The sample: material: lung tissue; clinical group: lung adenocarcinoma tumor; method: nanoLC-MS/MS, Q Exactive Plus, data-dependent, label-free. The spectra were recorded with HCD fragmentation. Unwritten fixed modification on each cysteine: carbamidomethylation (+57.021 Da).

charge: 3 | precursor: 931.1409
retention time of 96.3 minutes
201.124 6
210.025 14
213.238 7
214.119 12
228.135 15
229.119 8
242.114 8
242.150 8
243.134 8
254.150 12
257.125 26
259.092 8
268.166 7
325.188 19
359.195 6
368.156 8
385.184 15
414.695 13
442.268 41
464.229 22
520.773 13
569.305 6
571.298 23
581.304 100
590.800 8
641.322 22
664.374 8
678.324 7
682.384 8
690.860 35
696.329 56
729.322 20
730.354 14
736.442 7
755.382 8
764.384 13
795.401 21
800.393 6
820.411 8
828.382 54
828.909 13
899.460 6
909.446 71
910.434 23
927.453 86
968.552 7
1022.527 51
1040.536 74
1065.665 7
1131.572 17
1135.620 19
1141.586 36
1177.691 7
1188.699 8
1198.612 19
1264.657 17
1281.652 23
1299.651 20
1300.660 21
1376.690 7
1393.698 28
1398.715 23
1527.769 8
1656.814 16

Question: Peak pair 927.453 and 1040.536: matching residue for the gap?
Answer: The gap equals 113.083 and corresponds to leucine or isoleucine (L/I), which has a residue mass of 113.084.

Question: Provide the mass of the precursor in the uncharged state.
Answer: The expression (m/z − 1.00728) × 3 evaluates to 2790.401 Da.

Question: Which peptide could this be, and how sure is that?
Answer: REEEANVVLTGTVEEILNVDPVQHT
Reliability: 99%

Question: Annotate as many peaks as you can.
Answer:
257.125  y2
385.184  y3
581.304  y5
696.329  y6
795.401  y7
909.446  y8
1022.527  y9
1135.620  y10
1264.657  y11
1393.698  y12
729.322  b6
828.382  b7
414.695  b7^2+
927.453  b8
464.229  b8^2+
1040.536  b9
520.773  b9^2+
1141.586  b10
571.298  b10^2+
1198.612  b11
1299.651  b12
1398.715  b13
1527.769  b14
764.384  b14^2+
1656.814  b15
828.909  b15^2+
368.156  y3-17
678.324  y6-18
1376.690  y12-17
910.434  b8-17
590.800  b11-18^2+
1281.652  b12-18
641.322  b12-18^2+
690.860  b13-18^2+
755.382  b14-18^2+
800.393  a7
899.460  a8
201.124  TV internal
214.119  NV internal
228.135  LN internal
229.119  VE internal
243.134  EI internal
259.092  EE internal
325.188  PVQ internal
359.195  TGTV internal
1300.660  b12 13C

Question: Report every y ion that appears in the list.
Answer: y2, y3, y5, y6, y7, y8, y9, y10, y11 and y12.

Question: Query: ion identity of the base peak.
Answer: m/z 581.304 is labelled y5, which refers to the last 5 residues (PVQHT), charge 1+.

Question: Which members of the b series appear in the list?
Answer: b6, b7, b8, b9, b10, b11, b12, b13, b14 and b15.